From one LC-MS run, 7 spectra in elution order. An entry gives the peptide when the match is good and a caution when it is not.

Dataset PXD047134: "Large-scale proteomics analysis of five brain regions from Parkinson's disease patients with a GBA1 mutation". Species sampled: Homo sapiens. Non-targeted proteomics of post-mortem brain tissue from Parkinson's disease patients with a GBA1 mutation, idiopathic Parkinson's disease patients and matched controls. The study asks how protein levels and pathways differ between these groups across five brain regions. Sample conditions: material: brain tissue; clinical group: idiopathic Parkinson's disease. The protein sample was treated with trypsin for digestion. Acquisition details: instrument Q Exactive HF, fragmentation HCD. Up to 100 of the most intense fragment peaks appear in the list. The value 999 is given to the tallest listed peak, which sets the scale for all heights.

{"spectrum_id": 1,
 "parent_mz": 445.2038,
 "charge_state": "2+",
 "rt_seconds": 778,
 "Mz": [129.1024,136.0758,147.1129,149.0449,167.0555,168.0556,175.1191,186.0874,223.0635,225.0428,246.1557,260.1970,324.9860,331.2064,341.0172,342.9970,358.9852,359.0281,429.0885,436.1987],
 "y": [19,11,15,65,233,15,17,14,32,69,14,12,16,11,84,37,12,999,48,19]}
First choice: QEQEEAR - 0.90
Peak assignments: 175.1191 [y1] | 246.1557 [y2] | 436.1987 [precursor-H2O^2]

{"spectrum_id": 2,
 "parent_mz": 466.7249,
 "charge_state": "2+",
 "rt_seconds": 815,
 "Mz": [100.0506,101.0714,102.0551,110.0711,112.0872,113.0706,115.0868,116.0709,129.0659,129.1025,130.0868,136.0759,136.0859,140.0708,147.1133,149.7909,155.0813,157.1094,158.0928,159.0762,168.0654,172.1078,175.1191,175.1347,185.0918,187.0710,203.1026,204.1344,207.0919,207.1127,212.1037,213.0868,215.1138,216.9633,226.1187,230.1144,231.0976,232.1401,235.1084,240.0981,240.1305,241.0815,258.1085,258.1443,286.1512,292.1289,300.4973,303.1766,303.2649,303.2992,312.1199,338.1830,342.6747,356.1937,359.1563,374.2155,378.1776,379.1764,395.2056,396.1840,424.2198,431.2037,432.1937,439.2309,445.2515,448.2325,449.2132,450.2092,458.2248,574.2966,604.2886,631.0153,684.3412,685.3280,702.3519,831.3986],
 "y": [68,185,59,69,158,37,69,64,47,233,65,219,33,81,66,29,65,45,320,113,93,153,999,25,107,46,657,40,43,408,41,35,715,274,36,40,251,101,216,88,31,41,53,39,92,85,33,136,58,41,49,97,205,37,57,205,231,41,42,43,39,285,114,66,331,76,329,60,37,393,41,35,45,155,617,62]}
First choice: TEQEAAQR - 0.99
Peak assignments: 101.0714 [immonium Q] | 102.0551 [immonium E] | 112.0872 [immonium R-NH3] | 157.1094 [y1-H2O] | 158.0928 [y1-NH3] | 175.1191 [y1] | 203.1026 [a2] | 213.0868 [b2-H2O] | 230.1144 [int. EQ-CO] | 231.0976 [b2] | 240.0981 [int. EQ-H2O] | 258.1085 [int. EQ] | 286.1512 [y2-NH3] | 303.1766 [y2] | 342.6747 [y6-H2O^2] | 359.1563 [b3] | 374.2155 [y3] | 445.2515 [y4] | 574.2966 [y5] | 684.3412 [y6-H2O] | 685.3280 [y6-NH3] | 702.3519 [y6] | 831.3986 [y7]

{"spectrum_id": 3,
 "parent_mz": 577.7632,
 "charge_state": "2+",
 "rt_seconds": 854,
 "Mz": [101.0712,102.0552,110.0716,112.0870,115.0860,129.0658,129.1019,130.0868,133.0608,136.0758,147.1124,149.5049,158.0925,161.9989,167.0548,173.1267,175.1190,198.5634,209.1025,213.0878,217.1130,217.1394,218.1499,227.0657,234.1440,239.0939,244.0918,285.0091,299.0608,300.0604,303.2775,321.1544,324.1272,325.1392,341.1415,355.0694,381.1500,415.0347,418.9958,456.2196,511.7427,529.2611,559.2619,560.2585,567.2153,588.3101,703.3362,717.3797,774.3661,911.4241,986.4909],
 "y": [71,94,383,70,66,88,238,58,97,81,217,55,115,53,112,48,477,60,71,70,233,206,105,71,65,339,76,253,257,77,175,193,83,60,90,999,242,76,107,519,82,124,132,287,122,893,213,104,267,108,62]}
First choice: DQHADPQTSR - 0.99
Peak assignments: 101.0712 [immonium Q] | 110.0716 [immonium H] | 112.0870 [immonium R-NH3] | 158.0925 [y1-NH3] | 175.1190 [y1] | 227.0657 [b2-NH3] | 244.0918 [b2] | 324.1272 [b6-NH3^2] | 381.1500 [b3] | 456.2196 [y8^2] | 567.2153 [b5] | 588.3101 [y5] | 703.3362 [y6] | 774.3661 [y7] | 911.4241 [y8]

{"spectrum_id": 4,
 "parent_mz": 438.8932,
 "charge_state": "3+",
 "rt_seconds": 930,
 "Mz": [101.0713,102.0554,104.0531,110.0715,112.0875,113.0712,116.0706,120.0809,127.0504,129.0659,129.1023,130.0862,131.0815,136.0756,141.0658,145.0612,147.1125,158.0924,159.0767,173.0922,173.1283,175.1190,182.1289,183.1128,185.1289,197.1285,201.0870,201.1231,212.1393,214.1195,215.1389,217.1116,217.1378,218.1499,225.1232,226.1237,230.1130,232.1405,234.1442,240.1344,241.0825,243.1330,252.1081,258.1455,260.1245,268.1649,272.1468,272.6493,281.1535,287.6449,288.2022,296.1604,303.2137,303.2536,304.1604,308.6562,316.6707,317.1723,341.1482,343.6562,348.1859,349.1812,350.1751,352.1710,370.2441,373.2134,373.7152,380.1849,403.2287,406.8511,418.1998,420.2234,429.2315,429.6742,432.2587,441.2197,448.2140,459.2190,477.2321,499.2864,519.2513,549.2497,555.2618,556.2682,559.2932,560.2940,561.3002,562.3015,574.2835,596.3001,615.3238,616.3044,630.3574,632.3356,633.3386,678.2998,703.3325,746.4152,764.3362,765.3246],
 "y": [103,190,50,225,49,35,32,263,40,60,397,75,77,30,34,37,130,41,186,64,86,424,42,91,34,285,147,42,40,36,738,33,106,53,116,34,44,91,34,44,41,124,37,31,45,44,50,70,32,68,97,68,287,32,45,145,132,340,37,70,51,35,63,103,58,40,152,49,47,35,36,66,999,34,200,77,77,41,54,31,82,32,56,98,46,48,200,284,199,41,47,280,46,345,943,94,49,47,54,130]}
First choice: KIQENQPENSK - 0.90
Peak assignments: 101.0713 [immonium Q] | 102.0554 [immonium E] | 129.1023 [y1-H2O] | 130.0862 [y1-NH3] | 147.1125 [y1] | 230.1130 [y4-H2O^2] | 234.1442 [y2] | 287.6449 [y5^2] | 348.1859 [y3] | 370.2441 [b3] | 459.2190 [y4-H2O] | 477.2321 [y4] | 499.2864 [b4] | 556.2682 [y5-H2O] | 574.2835 [y5] | 596.3001 [b5-NH3]

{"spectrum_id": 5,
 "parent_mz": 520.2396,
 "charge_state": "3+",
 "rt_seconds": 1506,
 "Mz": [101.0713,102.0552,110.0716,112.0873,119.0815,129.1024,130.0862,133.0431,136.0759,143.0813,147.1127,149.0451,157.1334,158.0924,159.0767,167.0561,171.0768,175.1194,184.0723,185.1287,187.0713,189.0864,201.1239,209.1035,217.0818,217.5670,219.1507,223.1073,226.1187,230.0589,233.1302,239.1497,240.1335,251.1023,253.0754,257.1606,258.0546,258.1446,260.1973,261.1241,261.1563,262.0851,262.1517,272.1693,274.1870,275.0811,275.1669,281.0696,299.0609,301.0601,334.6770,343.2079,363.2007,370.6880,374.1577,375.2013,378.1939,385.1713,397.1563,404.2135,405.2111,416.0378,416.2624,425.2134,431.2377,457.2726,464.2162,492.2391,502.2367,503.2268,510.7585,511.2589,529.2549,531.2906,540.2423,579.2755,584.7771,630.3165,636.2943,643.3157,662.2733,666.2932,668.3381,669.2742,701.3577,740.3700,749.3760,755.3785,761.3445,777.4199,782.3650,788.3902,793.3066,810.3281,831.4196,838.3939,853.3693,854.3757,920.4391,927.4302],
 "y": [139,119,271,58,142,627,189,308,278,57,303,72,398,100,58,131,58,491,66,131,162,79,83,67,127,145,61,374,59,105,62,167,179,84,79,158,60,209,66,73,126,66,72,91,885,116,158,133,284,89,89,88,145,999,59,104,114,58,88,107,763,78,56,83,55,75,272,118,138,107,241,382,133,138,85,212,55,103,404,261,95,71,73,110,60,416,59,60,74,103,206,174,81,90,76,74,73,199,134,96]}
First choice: C[+57.0215]NVQHGNLGSETSR - 0.99
Peak assignments: 101.0713 [immonium Q] | 102.0552 [immonium E] | 110.0716 [immonium H] | 112.0873 [immonium R-NH3] | 133.0431 [a1] | 158.0924 [y1-NH3] | 175.1194 [y1] | 258.0546 [b2-NH3] | 262.1517 [y2] | 275.0811 [b2] | 363.2007 [y3] | 397.1563 [b7-NH3^2] | 492.2391 [y4] | 529.2549 [y10^2] | 579.2755 [y5] | 584.7771 [y11-NH3^2] | 636.2943 [y6] | 749.3760 [y7] | 793.3066 [b7-NH3] | 810.3281 [b7] | 920.4391 [y9]
Looks chimeric with: LGDSHDLQR [z=2] - 416.2624 [y3] | 531.2906 [y4] | 755.3785 [y6] | 927.4302 [y8]

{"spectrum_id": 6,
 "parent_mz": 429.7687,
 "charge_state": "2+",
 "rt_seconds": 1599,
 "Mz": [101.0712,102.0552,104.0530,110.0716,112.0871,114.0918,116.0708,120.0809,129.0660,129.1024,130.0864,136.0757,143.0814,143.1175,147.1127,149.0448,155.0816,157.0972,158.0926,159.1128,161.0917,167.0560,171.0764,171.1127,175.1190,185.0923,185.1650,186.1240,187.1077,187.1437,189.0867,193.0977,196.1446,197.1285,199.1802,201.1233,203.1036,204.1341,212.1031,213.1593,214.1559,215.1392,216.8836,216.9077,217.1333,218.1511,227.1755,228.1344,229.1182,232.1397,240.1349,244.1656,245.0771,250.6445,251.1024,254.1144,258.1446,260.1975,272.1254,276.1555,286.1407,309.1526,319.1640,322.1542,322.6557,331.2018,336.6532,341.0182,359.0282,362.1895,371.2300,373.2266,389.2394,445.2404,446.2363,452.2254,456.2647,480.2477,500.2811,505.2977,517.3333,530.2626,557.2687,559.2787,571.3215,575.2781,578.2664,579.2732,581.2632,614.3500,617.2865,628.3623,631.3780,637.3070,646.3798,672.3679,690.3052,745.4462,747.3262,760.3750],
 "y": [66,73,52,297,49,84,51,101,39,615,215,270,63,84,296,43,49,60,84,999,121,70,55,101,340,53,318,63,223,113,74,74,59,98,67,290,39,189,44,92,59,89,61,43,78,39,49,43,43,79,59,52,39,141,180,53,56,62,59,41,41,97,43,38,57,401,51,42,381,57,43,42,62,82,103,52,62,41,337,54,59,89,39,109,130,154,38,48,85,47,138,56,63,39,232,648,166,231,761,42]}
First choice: IVEKLEK - 0.60 or LVEKLEK - 0.30
The I/L forms fit the peaks equally well.
Peak assignments (best match): 102.0552 [immonium E] | 129.1024 [y1-H2O] | 130.0864 [y1-NH3] | 147.1127 [y1] | 185.1650 [a2] | 213.1593 [b2] | 258.1446 [y2-H2O] | 276.1555 [y2] | 371.2300 [y3-H2O] | 373.2266 [y6^2] | 389.2394 [y3] | 517.3333 [y4] | 628.3623 [y5-H2O] | 646.3798 [y5] | 745.4462 [y6]

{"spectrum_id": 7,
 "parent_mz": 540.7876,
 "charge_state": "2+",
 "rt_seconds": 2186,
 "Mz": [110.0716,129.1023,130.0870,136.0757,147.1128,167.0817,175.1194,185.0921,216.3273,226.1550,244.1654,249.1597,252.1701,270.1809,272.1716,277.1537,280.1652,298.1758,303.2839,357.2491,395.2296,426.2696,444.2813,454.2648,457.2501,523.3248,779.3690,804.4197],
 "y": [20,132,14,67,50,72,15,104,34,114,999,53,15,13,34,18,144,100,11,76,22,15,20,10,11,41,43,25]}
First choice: YLAAGSSNAVK - 0.60 or LSTSTM[+15.9949]SLPK - 0.10
More than one peptide fits the precursor and some of the fragments.
Peak assignments (best match): 129.1023 [y1-H2O] | 130.0870 [y1-NH3] | 136.0757 [immonium Y] | 147.1128 [y1] | 249.1597 [a2] | 277.1537 [b2] | 804.4197 [y9]